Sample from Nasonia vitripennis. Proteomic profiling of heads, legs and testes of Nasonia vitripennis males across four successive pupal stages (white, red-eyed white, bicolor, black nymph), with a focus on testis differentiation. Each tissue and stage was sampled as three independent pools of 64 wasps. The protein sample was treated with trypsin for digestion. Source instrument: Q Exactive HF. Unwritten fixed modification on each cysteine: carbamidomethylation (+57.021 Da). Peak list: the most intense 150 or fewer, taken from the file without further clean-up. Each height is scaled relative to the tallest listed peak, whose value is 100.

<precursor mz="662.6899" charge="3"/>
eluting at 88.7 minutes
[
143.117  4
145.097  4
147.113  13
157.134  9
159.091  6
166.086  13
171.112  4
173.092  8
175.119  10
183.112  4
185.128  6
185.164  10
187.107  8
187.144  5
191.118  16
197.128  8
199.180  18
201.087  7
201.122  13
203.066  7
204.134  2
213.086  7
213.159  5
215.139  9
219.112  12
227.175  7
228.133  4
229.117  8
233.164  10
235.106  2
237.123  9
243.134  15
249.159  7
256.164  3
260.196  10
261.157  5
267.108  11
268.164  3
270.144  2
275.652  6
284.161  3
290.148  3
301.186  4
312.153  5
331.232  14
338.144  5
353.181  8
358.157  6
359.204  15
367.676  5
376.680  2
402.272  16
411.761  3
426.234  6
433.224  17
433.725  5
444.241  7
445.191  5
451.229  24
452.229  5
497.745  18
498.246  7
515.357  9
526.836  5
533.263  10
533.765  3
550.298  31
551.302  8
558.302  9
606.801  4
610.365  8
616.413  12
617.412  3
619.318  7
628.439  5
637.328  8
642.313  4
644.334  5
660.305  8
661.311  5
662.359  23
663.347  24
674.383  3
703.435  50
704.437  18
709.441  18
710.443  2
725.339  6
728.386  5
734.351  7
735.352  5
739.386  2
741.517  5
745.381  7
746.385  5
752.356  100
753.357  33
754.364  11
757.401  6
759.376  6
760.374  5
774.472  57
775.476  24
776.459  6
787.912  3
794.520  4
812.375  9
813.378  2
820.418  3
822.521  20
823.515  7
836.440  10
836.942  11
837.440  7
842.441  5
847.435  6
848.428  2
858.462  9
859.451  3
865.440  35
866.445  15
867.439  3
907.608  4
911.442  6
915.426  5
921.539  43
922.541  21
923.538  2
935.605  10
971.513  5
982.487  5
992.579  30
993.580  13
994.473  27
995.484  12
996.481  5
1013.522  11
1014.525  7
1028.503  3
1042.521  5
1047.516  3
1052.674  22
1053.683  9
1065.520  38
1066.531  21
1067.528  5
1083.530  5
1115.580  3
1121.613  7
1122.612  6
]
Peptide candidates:
1) HEALVSDLEAFASTIAALK	99%
Modifications: none | Chemical formula: C89H144N22O29 | Monoisotopic mass: 1985.0470 Da | Share of listed intensity explained: 65% | Observed mass: 1985.048 Da
What each peak is: 147.113: y1; 157.134: int(AL-CO); 173.092: int(EA-CO); 185.128: int(AL); 185.164: int(LV-CO); 187.107: int(VS); 187.144: int(TI-CO); 191.118: int(AF-CO); 197.128: int(TI-H2O); 201.087: int(EA); 201.122: int(DL-CO); 203.066: int(SD); 213.159: int(LV); 215.139: int(TI); 219.112: int(AF); 229.117: int(DL); 243.134: int(LE); 256.164: int(IAA); 260.196: y2; 267.108: b2; 275.652: b5++; 290.148: int(AFA); 331.232: y3; 338.144: b3; 358.157: int(DLE); 367.676: b7-H2O++; 376.680: b7++; 402.272: y4; 433.224: b8++; 433.725: b8++ iso1; 445.191: int(SDLE); 451.229: b4; 452.229: b4 iso1; 497.745: b9++; 498.246: b9++ iso1; 515.357: y5; 533.263: b10++; 533.765: b10++ iso1; 550.298: b5; 551.302: b5 iso1; 606.801: b11++; 619.318: b6-H2O; 637.328: b6; 642.313: b12++; 703.435: y7; 704.437: y7 iso1; 734.351: b7-H2O; 735.352: b7-H2O iso1; 752.356: b7; 753.357: b7 iso1; 754.364: b7 iso2; 774.472: y8; 775.476: y8 iso1; 837.440: a8; 847.435: b8-H2O; 865.440: b8; 866.445: b8 iso1; 921.539: y9; 922.541: y9 iso1; 923.538: y9 iso2; 992.579: y10; 993.580: y10 iso1; 994.473: b9; 995.484: b9 iso1; 996.481: b9 iso2; 1047.516: b10-H2O; 1065.520: b10; 1066.531: b10 iso1; 1067.528: b10 iso2; 1121.613: y11; 1122.612: y11 iso1